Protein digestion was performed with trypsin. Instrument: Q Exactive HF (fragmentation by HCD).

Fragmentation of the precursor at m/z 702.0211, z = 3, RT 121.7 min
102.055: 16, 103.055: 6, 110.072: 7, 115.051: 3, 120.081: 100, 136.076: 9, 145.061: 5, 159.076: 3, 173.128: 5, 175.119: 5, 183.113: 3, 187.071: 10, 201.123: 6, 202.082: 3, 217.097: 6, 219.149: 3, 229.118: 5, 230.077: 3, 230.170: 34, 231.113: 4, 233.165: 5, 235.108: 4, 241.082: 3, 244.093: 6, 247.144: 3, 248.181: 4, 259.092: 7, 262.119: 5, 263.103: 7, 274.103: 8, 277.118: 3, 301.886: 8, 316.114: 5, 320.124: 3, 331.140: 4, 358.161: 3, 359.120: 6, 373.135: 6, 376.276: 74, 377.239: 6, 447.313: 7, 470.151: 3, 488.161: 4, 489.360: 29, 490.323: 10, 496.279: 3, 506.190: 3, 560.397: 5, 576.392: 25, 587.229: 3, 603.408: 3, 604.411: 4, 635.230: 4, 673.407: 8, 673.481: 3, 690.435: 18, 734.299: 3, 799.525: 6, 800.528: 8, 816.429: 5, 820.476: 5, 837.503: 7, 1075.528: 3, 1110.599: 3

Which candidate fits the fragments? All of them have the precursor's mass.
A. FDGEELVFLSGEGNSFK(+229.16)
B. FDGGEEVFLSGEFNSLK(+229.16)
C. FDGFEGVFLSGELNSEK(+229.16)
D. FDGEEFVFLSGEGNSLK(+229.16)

It's B: FDGGEEVFLSGEFNSLK(+229.16).

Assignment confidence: 99%
Matched peaks: E immonium at 102.055, int(GG) at 115.051, F immonium at 120.081, int(SG) at 145.061, int(GE-CO) at 159.076, int(LS-CO) at 173.128, int(LS-H2O) at 183.113, int(GE) at 187.071, int(LS) at 201.123, int(NS) at 202.082, int(VF-CO) at 219.149, int(EV) at 229.118, int(DGG) at 230.077, whole tag at 230.170, a2 at 235.108, int(EE-H2O) at 241.082, int(GGE) at 244.093, int(VF) at 247.144, int(EE) at 259.092, int(FN) at 262.119, b2 at 263.103, int(SGE) at 274.103, int(EF) at 277.118, int(GEE) at 316.114, b3 at 320.124, int(EEV) at 358.161, int(DGGE) at 359.120, int(GGEE) at 373.135, y1 at 376.276, y2 at 489.360, b5 at 506.190, y3 at 576.392, b6 at 635.230, y4-NH3 at 673.407, y4 at 690.435, b7 at 734.299, y5-NH3 at 820.476, y5 at 837.503, y8 at 1110.599